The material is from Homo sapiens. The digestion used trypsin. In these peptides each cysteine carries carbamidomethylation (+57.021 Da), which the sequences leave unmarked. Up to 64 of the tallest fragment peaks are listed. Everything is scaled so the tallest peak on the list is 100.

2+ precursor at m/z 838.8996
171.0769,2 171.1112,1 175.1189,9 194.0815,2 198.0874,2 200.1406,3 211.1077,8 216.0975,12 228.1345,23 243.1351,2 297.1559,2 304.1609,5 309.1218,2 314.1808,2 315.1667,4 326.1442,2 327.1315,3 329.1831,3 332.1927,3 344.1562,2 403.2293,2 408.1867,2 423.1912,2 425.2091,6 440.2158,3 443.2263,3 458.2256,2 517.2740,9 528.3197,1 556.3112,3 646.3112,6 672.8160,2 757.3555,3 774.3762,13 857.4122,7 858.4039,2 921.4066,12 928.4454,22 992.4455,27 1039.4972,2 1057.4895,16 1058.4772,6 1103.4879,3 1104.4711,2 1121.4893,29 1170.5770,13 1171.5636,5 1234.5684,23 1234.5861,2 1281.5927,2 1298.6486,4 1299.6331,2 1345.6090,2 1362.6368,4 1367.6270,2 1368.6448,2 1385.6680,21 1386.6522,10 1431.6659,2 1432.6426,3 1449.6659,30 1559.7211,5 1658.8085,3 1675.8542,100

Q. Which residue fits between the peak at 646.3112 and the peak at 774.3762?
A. For a gap of 128.0650, the match is glutamine (Q), with residue mass 128.0586.

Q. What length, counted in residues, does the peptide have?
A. The peptide is 14 residues long.

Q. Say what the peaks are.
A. 175.1189 y(1) | 304.1609 y(2) | 403.2293 y(3) | 517.2740 y(4) | 646.3112 y(5) | 774.3762 y(6) | 921.4066 y(7) | 992.4455 y(8) | 1121.4893 y(9) | 1234.5684 y(10) | 1362.6368 y(11) | 1449.6659 y(12) | 228.1345 b(2) | 315.1667 b(3) | 443.2263 b(4) | 556.3112 b(5) | 757.3555 y(6)-NH3 | 857.4122 y(7)-CH4SO | 928.4454 y(8)-CH4SO | 1057.4895 y(9)-CH4SO | 1103.4879 y(9)-H2O | 1104.4711 y(9)-NH3 | 1170.5770 y(10)-CH4SO | 1345.6090 y(11)-NH3 | 672.8160 y(11)-H2O++ | 1385.6680 y(12)-CH4SO | 1431.6659 y(12)-H2O | 1432.6426 y(12)-NH3 | 1559.7211 y(13)-H2O | 211.1077 b(2)-NH3 | 297.1559 b(3)-H2O | 425.2091 b(4)-H2O | 200.1406 a(2) | 198.0874 internal QS-H2O | 216.0975 internal QS | 243.1351 internal LQ(+0.98) | 326.1442 internal QSQ-H2O | 329.1831 internal SQL | 344.1562 internal QSQ | 458.2256 internal SQLQ(+0.98)

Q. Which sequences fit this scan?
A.
- VQSQLQ(+0.98)AM(+15.99)QENVER (0.99)

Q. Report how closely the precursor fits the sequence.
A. Theoretical m/z 838.8991; mass error +0.7 ppm.

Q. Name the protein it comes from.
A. Laminin subunit alpha-5 (LAMA5, O15230), residues 2646 to 2659.